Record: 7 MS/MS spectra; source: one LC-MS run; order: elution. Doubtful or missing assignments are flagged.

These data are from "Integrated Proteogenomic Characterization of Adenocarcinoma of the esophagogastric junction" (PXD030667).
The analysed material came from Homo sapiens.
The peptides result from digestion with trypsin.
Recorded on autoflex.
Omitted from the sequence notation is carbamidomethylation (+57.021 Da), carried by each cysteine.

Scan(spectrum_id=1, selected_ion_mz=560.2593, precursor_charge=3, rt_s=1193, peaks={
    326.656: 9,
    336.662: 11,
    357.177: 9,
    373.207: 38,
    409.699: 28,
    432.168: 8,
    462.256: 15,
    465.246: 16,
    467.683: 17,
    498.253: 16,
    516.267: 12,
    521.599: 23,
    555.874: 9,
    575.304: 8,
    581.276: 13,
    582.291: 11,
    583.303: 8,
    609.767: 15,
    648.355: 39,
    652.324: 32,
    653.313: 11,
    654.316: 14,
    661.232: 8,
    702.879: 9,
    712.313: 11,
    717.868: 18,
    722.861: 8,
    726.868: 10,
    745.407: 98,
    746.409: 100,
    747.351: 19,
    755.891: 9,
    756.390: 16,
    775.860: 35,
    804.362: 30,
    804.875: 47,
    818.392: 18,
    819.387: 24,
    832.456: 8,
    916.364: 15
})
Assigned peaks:
y7	745.407
y6	648.355
y7(2+)	373.207
y15(2+)	775.860
b8-H3PO4	652.324
y16(2+)	804.362
y14(2+)	747.351
b10(2+)	467.683
y9(2+)	465.246
y4	462.256
b10-H2O	916.364
y15-H3PO4(2+)	726.868
b8-H3PO4(2+)	326.656
b7	583.303
Best candidate: AGGGRPSS(+79.97)PSPSVVSEK (0.85) / AGGGRPS(+79.97)SPSPSVVSEK (0.10)
Localization is not certain.

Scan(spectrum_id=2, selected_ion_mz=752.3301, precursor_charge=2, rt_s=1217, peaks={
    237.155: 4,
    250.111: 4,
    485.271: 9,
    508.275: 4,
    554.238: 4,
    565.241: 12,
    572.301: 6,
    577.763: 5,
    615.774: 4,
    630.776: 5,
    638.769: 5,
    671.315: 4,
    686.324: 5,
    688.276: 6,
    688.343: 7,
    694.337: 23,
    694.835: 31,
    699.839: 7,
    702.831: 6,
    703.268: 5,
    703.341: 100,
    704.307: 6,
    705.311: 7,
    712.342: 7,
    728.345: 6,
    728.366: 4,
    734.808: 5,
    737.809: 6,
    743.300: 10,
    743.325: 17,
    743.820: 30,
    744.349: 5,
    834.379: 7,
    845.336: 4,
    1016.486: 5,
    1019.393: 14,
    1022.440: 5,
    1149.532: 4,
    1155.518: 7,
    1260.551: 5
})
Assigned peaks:
parent-H3PO4(2+)	703.341
parent-NH3(2+)	743.820
parent-H2O(2+)	743.325
y9	1019.393
y5	565.241
b4	485.271
y8-H3PO4	834.379
b5	572.301
y12(2+)	688.276
b9-H2O	1022.440
b7-H3PO4	728.366
y11-H3PO4	1149.532
y7	845.336
Best candidate: KQDLSSS(+79.97)LTDDSK (0.60) / KQDLSS(+79.97)SLTDDSK (0.30) / KQDLSSSLTDDS(+79.97)K (0.05)
Localization is not certain.

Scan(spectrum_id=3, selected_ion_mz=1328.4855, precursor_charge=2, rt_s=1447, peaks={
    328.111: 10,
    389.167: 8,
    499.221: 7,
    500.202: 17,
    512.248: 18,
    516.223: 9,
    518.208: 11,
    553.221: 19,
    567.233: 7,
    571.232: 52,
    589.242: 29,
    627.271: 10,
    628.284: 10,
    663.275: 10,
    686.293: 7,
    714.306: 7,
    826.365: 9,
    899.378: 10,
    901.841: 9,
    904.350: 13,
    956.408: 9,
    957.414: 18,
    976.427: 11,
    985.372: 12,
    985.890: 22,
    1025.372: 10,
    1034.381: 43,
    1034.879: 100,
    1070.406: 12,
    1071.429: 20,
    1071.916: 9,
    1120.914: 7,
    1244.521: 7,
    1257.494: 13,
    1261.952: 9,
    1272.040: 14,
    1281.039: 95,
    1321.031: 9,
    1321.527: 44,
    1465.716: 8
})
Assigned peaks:
y19(2+) isotope	1034.879
b6-H2O	571.232
y19(2+)	1034.381
b6	589.242
y10	1071.429
y4	512.248
b5-H2O	500.202
b5	518.208
y19-H2O(2+)	1025.372
b3-H2O	328.111
y5	627.271
y8	899.378
y9	956.408
b9-H3PO4	826.365
b7	686.293
y6	714.306
Best candidate: DETATAPAS(+79.97)PTTDSCDGNASDSSYR (0.45) / DETATAPASPTTDS(+79.97)CDGNASDSSYR (0.25) / DETATAPASPTT(+79.97)DSCDGNASDSSYR (0.10) / none of these (0.20)
Localization is not certain.

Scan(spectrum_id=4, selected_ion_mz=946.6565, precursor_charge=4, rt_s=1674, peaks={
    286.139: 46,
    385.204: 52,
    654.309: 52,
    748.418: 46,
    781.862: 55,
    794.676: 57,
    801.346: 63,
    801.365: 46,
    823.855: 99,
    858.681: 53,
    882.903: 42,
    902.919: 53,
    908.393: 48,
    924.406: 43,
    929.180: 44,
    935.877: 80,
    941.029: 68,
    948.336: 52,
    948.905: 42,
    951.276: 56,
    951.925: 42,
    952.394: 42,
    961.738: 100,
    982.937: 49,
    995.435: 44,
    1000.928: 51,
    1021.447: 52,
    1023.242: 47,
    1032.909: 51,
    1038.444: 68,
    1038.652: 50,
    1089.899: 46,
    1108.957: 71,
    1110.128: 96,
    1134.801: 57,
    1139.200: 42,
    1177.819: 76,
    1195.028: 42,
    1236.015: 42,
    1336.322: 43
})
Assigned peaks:
y30(3+)	1110.128
y21(3+)	794.676
b4	385.204
b7-H2O	654.309
b8	801.365
Best candidate: VGVEASEETPQTSSSSARPGTPSDHQSQEAS(+79.97)QFER (0.30) / VGVEASEET(+79.97)PQTSSSSARPGTPSDHQSQEASQFER (0.05) / none of these (0.65)
Localization is not certain.

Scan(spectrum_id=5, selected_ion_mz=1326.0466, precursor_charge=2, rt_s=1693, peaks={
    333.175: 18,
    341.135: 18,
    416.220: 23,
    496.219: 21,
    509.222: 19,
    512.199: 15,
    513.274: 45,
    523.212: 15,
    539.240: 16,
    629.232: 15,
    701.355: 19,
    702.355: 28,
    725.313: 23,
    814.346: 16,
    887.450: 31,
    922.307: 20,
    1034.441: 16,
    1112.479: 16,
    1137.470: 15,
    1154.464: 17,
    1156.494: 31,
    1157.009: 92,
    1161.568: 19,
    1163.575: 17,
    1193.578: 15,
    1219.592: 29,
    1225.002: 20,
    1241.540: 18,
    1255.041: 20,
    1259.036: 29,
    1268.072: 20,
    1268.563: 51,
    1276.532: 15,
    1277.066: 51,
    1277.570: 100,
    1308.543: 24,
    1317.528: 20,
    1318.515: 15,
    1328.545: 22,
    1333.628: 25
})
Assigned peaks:
parent-H3PO4(2+) isotope	1277.570
parent-H3PO4(2+)	1277.066
y5	513.274
y9	887.450
y23(2+)	1156.494
y13	1333.628
y4	416.220
parent-NH3(2+)	1317.528
y7	701.355
y11	1161.568
y25-H3PO4(2+)	1241.540
Best candidate: ATS(+79.97)PSSSVSGDFDDGHHSVSTPGPSR (0.60) / AT(+79.97)SPSSSVSGDFDDGHHSVSTPGPSR (0.10) / ATSPS(+79.97)SSVSGDFDDGHHSVSTPGPSR (0.05) / none of these (0.25)
Localization is not certain.

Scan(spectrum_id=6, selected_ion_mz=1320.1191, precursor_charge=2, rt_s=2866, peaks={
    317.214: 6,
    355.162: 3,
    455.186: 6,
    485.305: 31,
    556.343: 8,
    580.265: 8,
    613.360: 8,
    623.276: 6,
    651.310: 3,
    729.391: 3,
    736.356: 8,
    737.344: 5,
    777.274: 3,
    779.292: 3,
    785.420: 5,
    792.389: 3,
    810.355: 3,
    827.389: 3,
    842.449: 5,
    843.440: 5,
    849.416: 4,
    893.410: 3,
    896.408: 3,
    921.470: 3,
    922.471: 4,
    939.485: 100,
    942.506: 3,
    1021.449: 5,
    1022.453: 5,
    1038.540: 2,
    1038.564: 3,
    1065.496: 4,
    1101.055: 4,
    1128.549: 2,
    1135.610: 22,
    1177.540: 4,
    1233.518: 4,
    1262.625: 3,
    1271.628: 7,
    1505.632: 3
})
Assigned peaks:
y11	939.485
y5	485.305
y13	1135.610
y6	556.343
b7-H3PO4	580.265
y7	613.360
y3	317.214
internal-PGGDGA	455.186
y10	842.449
b11-H3PO4	1021.449
b11-H3PO4 isotope	1022.453
y9	785.420
y25(2+)	1177.540
y11-NH3	922.471
y11-H2O	921.470
y12	1038.564
y25-H3PO4(2+)	1128.549
Best candidate: GDLGPAS(+79.97)PSQELGSQPVPGGDGAPALGK (0.60) / GDLGPASPSQELGS(+79.97)QPVPGGDGAPALGK (0.20) / GDLGPASPS(+79.97)QELGSQPVPGGDGAPALGK (0.10)
Localization is not certain.

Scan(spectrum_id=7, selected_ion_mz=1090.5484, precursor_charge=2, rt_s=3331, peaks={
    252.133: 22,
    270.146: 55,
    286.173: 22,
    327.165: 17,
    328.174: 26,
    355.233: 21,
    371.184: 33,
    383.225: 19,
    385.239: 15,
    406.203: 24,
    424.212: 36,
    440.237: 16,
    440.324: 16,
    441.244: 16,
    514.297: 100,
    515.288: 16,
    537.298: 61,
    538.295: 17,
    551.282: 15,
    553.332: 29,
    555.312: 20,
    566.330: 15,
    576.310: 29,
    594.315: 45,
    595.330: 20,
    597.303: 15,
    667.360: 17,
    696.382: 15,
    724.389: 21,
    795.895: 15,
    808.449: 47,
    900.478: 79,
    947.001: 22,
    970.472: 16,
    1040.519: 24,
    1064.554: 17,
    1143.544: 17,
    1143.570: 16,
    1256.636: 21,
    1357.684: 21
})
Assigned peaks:
y4	514.297
y8	900.478
b6-H2O	537.298
b3	270.146
b9-H2O	808.449
b7-H2O	594.315
b5-H2O	424.212
internal-PTALGI	553.332
b3-H2O	252.133
y13-H3PO4	1357.684
internal-ALGI	355.233
y12-H3PO4	1256.636
b6	555.312
y11-H3PO4	1143.570
Best candidate: TAPTALGITLSSS(+79.97)PTSTPELR (0.50) / TAPTALGITLS(+79.97)SSPTSTPELR (0.25) / TAPTALGITLSS(+79.97)SPTSTPELR (0.15)
Localization is not certain.